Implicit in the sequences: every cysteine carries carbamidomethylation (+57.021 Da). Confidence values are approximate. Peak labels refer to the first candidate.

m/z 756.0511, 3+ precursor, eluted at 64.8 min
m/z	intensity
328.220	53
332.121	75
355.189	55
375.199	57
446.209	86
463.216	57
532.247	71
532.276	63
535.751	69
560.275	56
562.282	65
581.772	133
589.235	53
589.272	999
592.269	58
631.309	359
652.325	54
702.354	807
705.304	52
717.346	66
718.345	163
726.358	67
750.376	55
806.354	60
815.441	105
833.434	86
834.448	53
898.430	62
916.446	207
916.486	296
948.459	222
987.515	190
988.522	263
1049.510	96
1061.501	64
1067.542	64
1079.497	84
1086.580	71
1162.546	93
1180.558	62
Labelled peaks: 532.247 (y_4); 589.272 (y_5); 702.354 (y_6); 815.441 (y_7); 916.486 (y_8); 987.515 (y_9); 1086.580 (y_10); 375.199 (b_4); 560.275 (b_6); 631.309 (b_7); 718.345 (b_8); 916.446 (b_10); 1079.497 (b_11); 1180.558 (b_12); 355.189 (y_3-NH3); 898.430 (b_10-H2O); 1061.501 (b_11-H2O); 1162.546 (b_12-H2O); 750.376 (parent-NH3^3+); 328.220 (int. TIL); 463.216 (int. PTYT); 562.282 (int. PTYTV)
Putative IDs: {"VGFAGQASPTYTVATILGCQPK": "99%"}
Mods: only the fixed ones
Chemical formula: C101H160N26O31S
Matched intensity: 71%
Bonds covered: 13 of 21
Precursor neutral mass: 2265.131 Da
Residues the ladder does not order: V1-A4, G5-Q6, P9-T10, C19-K22

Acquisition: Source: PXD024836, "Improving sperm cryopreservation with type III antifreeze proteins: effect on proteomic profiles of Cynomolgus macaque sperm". The digesting enzyme was trypsin. MS used: timsTOF Pro.